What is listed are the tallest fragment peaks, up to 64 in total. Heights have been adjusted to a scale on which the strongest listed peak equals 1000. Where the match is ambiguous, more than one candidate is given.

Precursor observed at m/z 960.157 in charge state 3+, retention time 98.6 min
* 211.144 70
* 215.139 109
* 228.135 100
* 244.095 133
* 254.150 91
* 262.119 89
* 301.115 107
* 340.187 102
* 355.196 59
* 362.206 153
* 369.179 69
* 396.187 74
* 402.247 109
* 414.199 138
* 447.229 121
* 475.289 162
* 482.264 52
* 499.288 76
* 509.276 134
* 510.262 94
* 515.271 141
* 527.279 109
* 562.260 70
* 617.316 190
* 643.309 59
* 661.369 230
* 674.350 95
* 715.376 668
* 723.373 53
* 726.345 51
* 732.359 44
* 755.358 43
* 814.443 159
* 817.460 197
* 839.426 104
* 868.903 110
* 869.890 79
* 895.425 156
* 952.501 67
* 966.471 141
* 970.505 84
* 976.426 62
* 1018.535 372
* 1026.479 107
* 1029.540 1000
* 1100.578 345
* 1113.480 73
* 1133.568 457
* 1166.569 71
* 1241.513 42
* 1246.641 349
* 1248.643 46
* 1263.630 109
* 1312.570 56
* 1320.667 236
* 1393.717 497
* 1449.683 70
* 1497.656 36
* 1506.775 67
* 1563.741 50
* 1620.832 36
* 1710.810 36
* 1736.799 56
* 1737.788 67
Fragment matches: y4 at 362.206, y5 at 475.289, y6 at 661.369, y8 at 817.460, y10 at 1029.540, y10^2 at 515.271, y11 at 1100.578, y12 at 1263.630, y13 at 1320.667, y14 at 1449.683, y15 at 1563.741, y16 at 1710.810, b2 at 215.139, b6 at 643.309, b9 at 970.505, b7-H2O at 726.345, b8-H2O at 839.426, b9-H2O at 952.501, LGG internal at 228.135, NEG internal at 301.115, PDGV internal at 369.179, INEG internal at 414.199
Sequence: TINEGQTILVVFNEGYAPDGVWLGGTK (confidence 99%)
Molecular formula: C131H200N32O41; Calculated monoisotopic mass: 2877.4549 Da; Explained intensity: 40%; Bond coverage: 14 of 26; Precursor neutral mass: 2877.449 Da

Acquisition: The sample was obtained from Plasmodium falciparum 3D7. Sample conditions: strain: 3D7. The peptides result from digestion with trypsin. Which instrument and fragmentation? Q Exactive HF-X and HCD.